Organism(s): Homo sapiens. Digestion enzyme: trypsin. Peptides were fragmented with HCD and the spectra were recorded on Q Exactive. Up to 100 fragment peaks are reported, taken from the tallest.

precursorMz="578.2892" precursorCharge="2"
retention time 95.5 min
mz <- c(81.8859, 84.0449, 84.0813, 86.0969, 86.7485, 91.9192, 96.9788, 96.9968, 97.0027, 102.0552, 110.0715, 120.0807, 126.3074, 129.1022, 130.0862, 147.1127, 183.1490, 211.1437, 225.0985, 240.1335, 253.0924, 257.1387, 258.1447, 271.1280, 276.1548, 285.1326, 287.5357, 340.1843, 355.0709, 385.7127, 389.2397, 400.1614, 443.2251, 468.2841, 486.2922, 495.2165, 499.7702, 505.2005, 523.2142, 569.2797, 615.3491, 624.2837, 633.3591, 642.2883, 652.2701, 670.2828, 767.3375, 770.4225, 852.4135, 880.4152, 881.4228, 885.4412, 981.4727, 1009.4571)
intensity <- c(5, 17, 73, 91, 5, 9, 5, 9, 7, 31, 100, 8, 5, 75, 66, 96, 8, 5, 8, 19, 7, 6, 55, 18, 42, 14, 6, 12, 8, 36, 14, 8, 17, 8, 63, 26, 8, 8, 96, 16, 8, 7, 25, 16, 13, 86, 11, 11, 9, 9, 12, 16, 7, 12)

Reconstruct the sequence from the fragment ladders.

The neutral mass of the precursor (m/z 578.2892, 2+) is 1154.564 Da.

Beginning at water plus a proton (19.018), read the y ions from the C-terminus:
y1 147.1127: +128.0949 = K
y2 276.1548: +129.0421 = E
y3 389.2397: +113.0849 = L/I
y4 486.2922: +97.0525 = P
y5 633.3591: +147.0669 = F
y6 770.4225: +137.0634 = H
y7 885.4412: +115.0187 = D
From the final y ion to the full peptide (MH+): 270.13 = a gap consistent with N + R

b series | from N-terminus | start H+ (1.007):
b(n) 271.1280: +270.1207 = residues left unassigned
b(n) 523.2142: +252.0862 = a gap consistent with D + H
b(n) 670.2828: +147.0686 = F
b(n) 767.3375: +97.0547 = P
b(n) 880.4152: +113.0777 = L/I
b(n) 1009.4571: +129.0419 = E
End of the b ladder to MH+ - H2O: 128.10 = K

Result: [270.1207]DHFPLEK, incomplete where a mass is shown. Each L may be isoleucine.

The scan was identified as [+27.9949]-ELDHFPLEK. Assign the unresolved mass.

270.1207: [+27.9949]-EL, 270.122 by calculation
Total: 1154.561 Da calculated, 1154.564 Da from the precursor.

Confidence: 0.90
Labelled peaks:
m/z 84.04: imm(E-H2O)
m/z 84.08: imm(K-NH3)
m/z 86.10: imm(L/I)
m/z 102.06: imm(E)
m/z 110.07: imm(H)
m/z 120.08: imm(F)
m/z 129.10: y1-H2O
m/z 130.09: y1-NH3
m/z 147.11: y1
m/z 183.15: internal PL-CO
m/z 211.14: internal PL
m/z 225.10: internal DH-CO
m/z 253.09: internal DH
m/z 257.14: internal HF-CO
m/z 258.14: y2-H2O
m/z 271.13: b2
m/z 276.15: y2
m/z 285.13: internal HF
m/z 340.18: internal PLE
m/z 385.71: y6(2+)
m/z 389.24: y3
m/z 400.16: internal DHF
m/z 443.23: y7(2+)
m/z 468.28: y4-H2O
m/z 486.29: y4
m/z 495.22: a4
m/z 499.77: y8(2+)
m/z 505.20: b4-H2O
m/z 523.21: b4
m/z 569.28: precursor-H2O(2+)
m/z 615.35: y5-H2O
m/z 633.36: y5
m/z 642.29: a5
m/z 652.27: b5-H2O
m/z 670.28: b5
m/z 767.34: b6
m/z 770.42: y6
m/z 880.42: b7
m/z 885.44: y7
m/z 981.47: a8
m/z 1009.46: b8